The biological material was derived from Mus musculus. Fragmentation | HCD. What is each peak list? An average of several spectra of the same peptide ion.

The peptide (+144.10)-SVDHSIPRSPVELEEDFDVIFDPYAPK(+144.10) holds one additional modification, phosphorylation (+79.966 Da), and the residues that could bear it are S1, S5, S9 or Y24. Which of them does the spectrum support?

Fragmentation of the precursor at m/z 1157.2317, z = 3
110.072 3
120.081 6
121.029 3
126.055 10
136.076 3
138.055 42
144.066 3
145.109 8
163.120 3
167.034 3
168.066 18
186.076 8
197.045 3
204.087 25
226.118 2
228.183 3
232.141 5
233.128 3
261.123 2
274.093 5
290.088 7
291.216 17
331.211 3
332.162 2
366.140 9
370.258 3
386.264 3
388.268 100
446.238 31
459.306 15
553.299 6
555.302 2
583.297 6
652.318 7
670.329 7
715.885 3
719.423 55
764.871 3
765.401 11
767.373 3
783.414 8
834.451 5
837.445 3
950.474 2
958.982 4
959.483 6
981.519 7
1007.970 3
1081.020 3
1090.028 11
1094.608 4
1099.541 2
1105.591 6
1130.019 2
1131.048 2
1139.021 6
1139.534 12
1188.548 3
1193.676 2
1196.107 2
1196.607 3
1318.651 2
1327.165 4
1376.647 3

Localization to S9 is in line with b5 at 670.329 and b6 at 783.414; localization to S5 is not. On the basis of b3 at 446.238, b5 at 670.329 and b6 at 783.414, the site that fits is S9, not S1. A fit to y5 at 719.423, y7 at 981.519 and b18²⁺ at 1139.021 is obtained with S9 and not with Y24. The position is S9, as in (+144.10)-SVDHSIPRS(+79.97)PVELEEDFDVIFDPYAPK(+144.10).

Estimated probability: 0.99
Fragment assignments: y1 291.216 | y2 388.268 | y3 459.306 | y5 719.423 | y6 834.451 | y7 981.519 | y8 1094.608 | y9 1193.676 | b1 232.141 | b2 331.211 | b3 446.238 | b4 583.297 | b5 670.329 | b6 783.414 | b12²⁺ 764.871 | b16²⁺ 1007.970 | b18²⁺ 1139.021 | b19²⁺ 1188.548 | y2-H2O 370.258 | b5-H2O 652.318 | b6-H2O 765.401 | b9-H3PO4 1105.591 | b9-H3PO4²⁺ 553.299 | b12-H3PO4²⁺ 715.885 | b16-H3PO4²⁺ 958.982 | b18-H3PO4²⁺ 1090.028 | b18-H2O²⁺ 1130.019 | b20-H3PO4²⁺ 1196.107 | a4 555.302 | internal-PY-CO 233.128 | internal-PY 261.123 | internal-PYA 332.162 | immonium H 110.072 | immonium F 120.081 | immonium Y 136.076 | cleaved tag 145.109 | b16-H3PO4²⁺ isotope 959.483 | b18²⁺ isotope 1139.534 | b20-H3PO4²⁺ isotope 1196.607